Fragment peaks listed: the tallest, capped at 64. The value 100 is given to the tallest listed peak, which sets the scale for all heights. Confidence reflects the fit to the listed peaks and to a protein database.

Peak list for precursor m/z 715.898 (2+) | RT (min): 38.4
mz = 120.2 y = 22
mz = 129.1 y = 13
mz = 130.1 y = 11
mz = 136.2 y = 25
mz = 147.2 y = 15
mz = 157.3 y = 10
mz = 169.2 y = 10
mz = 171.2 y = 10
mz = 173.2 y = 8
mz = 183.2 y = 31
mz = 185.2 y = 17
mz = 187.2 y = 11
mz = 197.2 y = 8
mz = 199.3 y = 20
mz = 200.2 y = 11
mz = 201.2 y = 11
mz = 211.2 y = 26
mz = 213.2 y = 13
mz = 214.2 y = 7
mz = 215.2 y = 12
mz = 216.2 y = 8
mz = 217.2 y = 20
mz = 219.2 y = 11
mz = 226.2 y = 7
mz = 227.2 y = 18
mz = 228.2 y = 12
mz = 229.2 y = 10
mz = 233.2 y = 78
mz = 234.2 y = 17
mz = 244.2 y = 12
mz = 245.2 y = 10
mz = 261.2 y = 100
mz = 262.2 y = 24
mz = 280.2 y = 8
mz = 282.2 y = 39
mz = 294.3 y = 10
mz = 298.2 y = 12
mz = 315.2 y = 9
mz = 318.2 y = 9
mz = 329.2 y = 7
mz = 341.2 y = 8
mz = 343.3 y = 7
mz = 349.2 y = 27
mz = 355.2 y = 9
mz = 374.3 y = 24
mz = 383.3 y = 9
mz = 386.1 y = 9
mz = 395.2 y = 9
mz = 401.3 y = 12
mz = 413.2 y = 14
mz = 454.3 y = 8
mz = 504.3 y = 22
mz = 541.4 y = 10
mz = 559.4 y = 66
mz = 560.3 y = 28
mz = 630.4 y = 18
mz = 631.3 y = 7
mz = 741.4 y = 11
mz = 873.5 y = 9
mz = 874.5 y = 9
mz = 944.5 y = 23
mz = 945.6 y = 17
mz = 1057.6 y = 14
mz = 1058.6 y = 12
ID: LFILADQAPISDK - 99%
PTMs: none
Intensity explained: 47%
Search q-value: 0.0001
Source protein: leucine--tRNA ligase (LOC552532, A0A7M7M194)
Order not fixed by the main ion series: L1-F2, D6-Q7, P9-I10
Annotated peaks: 147.2 y1, 262.2 y2, 349.2 y3, 559.4 y5, 630.4 y6, 873.5 y8, 944.5 y9, 1057.6 y10, 261.2 b2, 374.3 b3, 129.1 y1-H2O, 741.4 y7-NH3, 233.2 a2, 244.2 y2-H2O or b2-NH3, 541.4 y5-H2O or b5-NH3, 120.2 Imm-F, 560.3 y5 isotope, 631.3 y6 isotope, 945.6 y9 isotope

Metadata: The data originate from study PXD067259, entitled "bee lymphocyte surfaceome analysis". The origin of the sample is Apis mellifera. The sample: material: hemocytes; extract: cell-surface tryptic shaving peptides. Proteolytic enzyme: trypsin. Fragment spectra were generated by HCD and measured on Orbitrap Exploris 240. Fragment m/z values are accurate only to about 0.5.